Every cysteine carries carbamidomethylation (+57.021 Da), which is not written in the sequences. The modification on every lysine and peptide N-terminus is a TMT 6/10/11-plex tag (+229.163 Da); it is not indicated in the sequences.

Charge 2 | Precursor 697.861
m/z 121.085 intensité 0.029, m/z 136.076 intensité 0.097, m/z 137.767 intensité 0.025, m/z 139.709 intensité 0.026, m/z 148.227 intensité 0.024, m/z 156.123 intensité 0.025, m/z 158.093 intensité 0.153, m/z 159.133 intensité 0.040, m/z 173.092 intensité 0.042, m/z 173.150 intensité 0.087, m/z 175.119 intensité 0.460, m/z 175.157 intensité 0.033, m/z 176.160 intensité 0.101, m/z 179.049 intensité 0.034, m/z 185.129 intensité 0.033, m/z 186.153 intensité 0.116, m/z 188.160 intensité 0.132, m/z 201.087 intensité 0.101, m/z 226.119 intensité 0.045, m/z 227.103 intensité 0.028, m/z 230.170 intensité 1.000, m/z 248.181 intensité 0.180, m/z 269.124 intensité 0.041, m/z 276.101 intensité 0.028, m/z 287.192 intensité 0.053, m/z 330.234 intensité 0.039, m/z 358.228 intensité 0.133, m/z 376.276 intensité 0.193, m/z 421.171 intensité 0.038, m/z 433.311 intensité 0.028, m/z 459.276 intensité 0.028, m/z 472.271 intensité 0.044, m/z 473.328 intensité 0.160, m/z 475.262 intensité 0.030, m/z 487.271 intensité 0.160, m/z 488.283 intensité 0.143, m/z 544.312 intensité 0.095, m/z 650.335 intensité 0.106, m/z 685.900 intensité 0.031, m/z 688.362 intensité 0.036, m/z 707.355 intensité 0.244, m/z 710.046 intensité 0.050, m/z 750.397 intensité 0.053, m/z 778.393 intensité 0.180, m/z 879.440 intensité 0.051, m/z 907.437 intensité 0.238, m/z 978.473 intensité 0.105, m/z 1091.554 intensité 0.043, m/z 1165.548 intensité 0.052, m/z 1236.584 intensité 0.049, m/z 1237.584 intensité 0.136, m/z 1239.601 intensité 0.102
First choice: GAEYGAEALER, 99%
Elemental formula: C57[13C]4H96N15[15N]O21
Monoisotopic mass: 1393.7040 Da
Matched intensity: 64%
Cleavages seen: 10 of 10
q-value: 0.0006
Peptide ends: one end was not made by the enzyme
Peak labels: 136.08 imm. Y, 158.09 y1-NH3+, 173.09 int AE-CO, 175.12 y1+, 185.13 int AL, 201.09 int AE, 230.17 whole tag, 287.19 b1+, 330.23 a2+, 358.23 b2+, 421.17 int AEYG, 459.28 a3+, 487.27 b3+, 488.28 y4+, 650.34 b4+, 688.36 y6+, 707.36 b5+, 750.40 a6+, 778.39 b6+, 879.44 a7+, 907.44 b7+, 978.47 b8+, 1091.55 b9+

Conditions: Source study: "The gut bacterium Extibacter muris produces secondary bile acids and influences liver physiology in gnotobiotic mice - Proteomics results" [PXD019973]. The sample analysed here came from Mus musculus. Sample conditions: material: liver. Proteins were subjected to digestion with trypsin. MS instrument: Q Exactive HF.